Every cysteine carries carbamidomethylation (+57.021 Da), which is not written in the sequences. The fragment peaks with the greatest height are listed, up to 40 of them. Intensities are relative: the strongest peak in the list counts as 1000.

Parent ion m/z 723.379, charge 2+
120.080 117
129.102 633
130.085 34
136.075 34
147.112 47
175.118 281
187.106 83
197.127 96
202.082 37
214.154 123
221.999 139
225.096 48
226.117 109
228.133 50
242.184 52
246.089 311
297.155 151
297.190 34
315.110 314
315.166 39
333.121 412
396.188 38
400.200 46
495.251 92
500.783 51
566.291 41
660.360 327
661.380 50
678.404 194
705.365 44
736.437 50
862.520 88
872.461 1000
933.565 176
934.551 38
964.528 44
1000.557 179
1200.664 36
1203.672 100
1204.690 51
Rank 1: MNSLKPDLMQLR [0.90]
Source protein: Phosphatidylinositol 3-kinase regulatory subunit beta (Pik3r2, O08908); Organism: Mus musculus; Measured neutral mass: 1444.743 Da; Residues the ladder does not order: M1-N2, P6-L11
Assigned peaks:
175.12 → y1
202.08 → internal-NS
242.18 → internal-LK
246.09 → b2
297.16 → internal-NSL-H2O
315.11 → b3-H2O
315.17 → internal-NSL
333.12 → b3
500.78 → y8++
872.46 → y7
1000.56 → y8
1200.66 → y10

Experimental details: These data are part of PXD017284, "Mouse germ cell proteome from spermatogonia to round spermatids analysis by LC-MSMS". Derived from Mus musculus. Proteins were subjected to digestion with trypsin. Acquisition details: instrument Q Exactive HF, fragmentation HCD.